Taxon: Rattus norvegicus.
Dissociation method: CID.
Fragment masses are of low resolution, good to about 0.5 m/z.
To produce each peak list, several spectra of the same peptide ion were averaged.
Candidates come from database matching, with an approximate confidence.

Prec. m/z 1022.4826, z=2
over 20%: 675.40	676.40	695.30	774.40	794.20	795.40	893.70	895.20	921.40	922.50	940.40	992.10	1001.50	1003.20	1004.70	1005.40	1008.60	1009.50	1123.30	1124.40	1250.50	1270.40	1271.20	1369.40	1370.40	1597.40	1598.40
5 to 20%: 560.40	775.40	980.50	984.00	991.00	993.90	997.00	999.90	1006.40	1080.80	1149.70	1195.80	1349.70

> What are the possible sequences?
C[Pyro-carbamidomethyl]DPPLEVTDLFVDIQDGK (confidence 99%)

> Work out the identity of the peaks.
560.40,y5
774.40,y7
921.40,y8
1149.70,y10
1250.50,y11
1349.70,y12
893.70,y16²⁺
695.30,b6
794.20,b7
895.20,b8
1123.30,b10
1270.40,b11
1369.40,b12
1597.40,b14
675.40,y6 or y12²⁺
775.40,y7 M+1
922.50,y8 M+1
1124.40,b10 M+1
1370.40,b12 M+1
1598.40,b14 M+1

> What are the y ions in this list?
y5, y7, y8, y10, y11, y12 and y16.

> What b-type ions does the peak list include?
b6, b7, b8, b10, b11, b12 and b14.

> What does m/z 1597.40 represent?
Assignment for m/z 1597.40: b14, i.e. the first 14 residues (CDPPLEVTDLFVDI), charge 1+.